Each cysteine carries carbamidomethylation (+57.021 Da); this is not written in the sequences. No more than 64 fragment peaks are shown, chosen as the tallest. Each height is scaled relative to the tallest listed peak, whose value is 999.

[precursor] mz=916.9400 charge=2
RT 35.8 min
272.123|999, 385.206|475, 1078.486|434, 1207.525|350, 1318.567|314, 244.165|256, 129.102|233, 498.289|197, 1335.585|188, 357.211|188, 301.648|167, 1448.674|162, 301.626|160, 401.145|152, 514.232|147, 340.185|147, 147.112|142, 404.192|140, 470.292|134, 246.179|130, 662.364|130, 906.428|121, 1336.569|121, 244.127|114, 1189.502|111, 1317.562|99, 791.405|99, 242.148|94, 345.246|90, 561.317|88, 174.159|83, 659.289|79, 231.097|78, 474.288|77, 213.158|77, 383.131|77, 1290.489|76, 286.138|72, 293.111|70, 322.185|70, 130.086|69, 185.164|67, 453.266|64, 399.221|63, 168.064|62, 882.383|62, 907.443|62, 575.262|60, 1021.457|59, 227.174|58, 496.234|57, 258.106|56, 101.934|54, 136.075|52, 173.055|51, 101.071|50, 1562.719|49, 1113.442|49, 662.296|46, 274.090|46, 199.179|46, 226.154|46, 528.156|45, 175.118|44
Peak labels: 101.071 Imm-Q | 129.102 y(1)-H2O | 130.086 y(1)-NH3 | 147.112 y(1) | 173.055 b(2) | 185.164 int VL-CO | 199.179 int LL-CO | 213.158 int VL | 227.174 int LL | 231.097 int ET | 242.148 int LQ | 244.127 a(3) | 246.179 y(2) | 258.106 int QE | 272.123 b(3) | 345.246 y(3) | 357.211 a(4) | 385.206 b(4) | 470.292 a(5) | 474.288 y(4) | 498.289 b(5) | 561.317 y(5) | 659.289 y(12)-H2O^2 | 662.364 y(6) | 791.405 y(7) | 906.428 y(8) | 1021.457 y(9) | 1078.486 y(10) | 1189.502 y(11)-H2O | 1207.525 y(11) | 1317.562 y(12)-H2O | 1318.567 y(12)-NH3 | 1335.585 y(12) | 1448.674 y(13)
Candidate: GDVLLQEGDDETSEVVK (confidence 0.99)
Mods: none
Calculated mass: 1831.8687 Da
Precursor mass error: -1.8 ppm
Explained intensity: 69%
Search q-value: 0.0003
Measured neutral mass: 1831.865 Da
Residues the ladder does not order: G1-D2
Probable co-eluting peptide: ITDNMFCAGYSPEDSK, charge 2, m/z 917.88; its peaks: 575.262 y(5) | 662.296 y(6) | 882.383 y(8) | 1113.442 y(10)

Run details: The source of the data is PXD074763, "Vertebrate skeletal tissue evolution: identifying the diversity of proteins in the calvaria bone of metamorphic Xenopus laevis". The sample material stems from Xenopus laevis. Sample conditions: material: calvaria bone (frontoparietal); time: stage NF60 (metamorphic tadpole). Enzyme: trypsin. The mass spectrometer used was Q Exactive HF-X, with HCD as the fragmentation method.